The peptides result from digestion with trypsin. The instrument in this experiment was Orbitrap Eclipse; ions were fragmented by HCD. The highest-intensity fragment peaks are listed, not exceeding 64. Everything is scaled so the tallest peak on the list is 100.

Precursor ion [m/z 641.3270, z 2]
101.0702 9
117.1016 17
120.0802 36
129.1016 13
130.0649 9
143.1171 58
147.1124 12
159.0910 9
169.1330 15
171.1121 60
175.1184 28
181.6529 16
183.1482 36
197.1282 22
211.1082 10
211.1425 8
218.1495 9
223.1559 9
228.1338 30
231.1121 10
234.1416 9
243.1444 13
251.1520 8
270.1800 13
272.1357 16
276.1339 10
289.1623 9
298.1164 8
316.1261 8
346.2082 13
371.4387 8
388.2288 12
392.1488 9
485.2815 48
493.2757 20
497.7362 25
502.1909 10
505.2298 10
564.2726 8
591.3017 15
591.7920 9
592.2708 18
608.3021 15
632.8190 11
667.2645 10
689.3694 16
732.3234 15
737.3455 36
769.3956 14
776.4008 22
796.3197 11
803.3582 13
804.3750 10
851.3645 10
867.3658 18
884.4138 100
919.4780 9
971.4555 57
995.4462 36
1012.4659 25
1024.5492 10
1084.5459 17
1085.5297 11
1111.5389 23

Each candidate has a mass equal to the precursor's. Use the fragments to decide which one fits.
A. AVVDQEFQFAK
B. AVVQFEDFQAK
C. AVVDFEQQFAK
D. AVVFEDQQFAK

Option: B; peptide: AVVQFEDFQAK. b and y ions with a match: 8 for A, 11 for B, 7 for C and 7 for D.

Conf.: 0.99
Peaks accounted for: y1 +K at 147.1124; y2 +A at 218.1495; y3 +Q at 346.2082; y4 +F at 493.2757; y5 +D at 608.3021; y6 +E at 737.3455; y7 +F at 884.4138; y8 +Q at 1012.4659; y9 +V at 1111.5389; b2 +AV at 171.1121; b3 +V at 270.1800; y1-H2O at 129.1016; y8-NH3 at 995.4462; y8-H2O^2 at 497.7362; a2 at 143.1171; precursor-NH3^2 at 632.8190; int(VQ) at 228.1338; int(QF) at 276.1339; imm Q at 101.0702; imm F at 120.0802